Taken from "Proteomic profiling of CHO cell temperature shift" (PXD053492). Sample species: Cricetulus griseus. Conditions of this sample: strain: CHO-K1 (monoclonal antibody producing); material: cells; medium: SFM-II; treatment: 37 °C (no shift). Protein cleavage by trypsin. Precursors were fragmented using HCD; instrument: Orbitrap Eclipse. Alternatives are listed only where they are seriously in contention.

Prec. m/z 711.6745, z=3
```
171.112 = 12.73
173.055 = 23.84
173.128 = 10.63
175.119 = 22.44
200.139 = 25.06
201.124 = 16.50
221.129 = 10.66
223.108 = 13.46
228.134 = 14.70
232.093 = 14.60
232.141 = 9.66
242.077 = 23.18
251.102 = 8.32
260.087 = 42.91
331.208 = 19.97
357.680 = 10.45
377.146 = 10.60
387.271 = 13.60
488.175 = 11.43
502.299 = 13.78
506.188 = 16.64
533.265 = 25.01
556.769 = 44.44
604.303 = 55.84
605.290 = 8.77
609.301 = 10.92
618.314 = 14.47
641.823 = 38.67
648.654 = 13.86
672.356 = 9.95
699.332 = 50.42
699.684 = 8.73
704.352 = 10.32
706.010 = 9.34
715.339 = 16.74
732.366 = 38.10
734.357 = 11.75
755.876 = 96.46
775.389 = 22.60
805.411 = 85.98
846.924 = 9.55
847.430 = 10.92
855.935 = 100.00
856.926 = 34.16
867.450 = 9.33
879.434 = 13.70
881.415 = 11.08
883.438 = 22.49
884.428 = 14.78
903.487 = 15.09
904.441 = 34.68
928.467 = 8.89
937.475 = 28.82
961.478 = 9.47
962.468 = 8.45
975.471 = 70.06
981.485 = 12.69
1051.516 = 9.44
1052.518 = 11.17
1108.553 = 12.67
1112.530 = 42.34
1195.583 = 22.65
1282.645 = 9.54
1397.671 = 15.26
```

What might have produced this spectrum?
DGSYTVIDGLHAEASDDLVR
Match confidence: very high

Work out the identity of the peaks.
171.112 int. GL, 173.055 b2, 173.128 int. TV-CO, 175.119 y1, 201.124 int. TV, 223.108 int. SY-CO, 232.093 a3, 242.077 b3-H2O, 251.102 int. SY, 260.087 b3, 387.271 y3, 502.299 y4, 506.188 b5-H2O, 556.769 y10^2, 604.303 y11-H2O^2, 641.823 y12^2, 699.332 y13^2, 704.352 y6, 715.339 b14^2, 755.876 y14^2, 775.389 y7, 805.411 y15^2, 846.924 y16-H2O^2, 847.430 y16-NH3^2, 855.935 y16^2, 904.441 y8, 928.467 y17-H2O^2, 937.475 y17^2, 975.471 y9, 1112.530 y10, 1282.645 y12, 1397.671 y13

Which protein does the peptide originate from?
Mitochondrial intermediate peptidase (Mipep, G3H8R2), residues 250 to 269.

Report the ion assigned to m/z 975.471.
m/z: 975.471 | Ion: y9 | Description: the last 9 residues (AEASDDLVR), charge 1+

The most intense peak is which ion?
The signal at m/z 855.935 corresponds to y16^2, namely the last 16 residues (TVIDGLHAEASDDLVR), charge 2+.

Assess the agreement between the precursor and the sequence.
Calculated m/z 711.6747 implies an error of -0.2 ppm.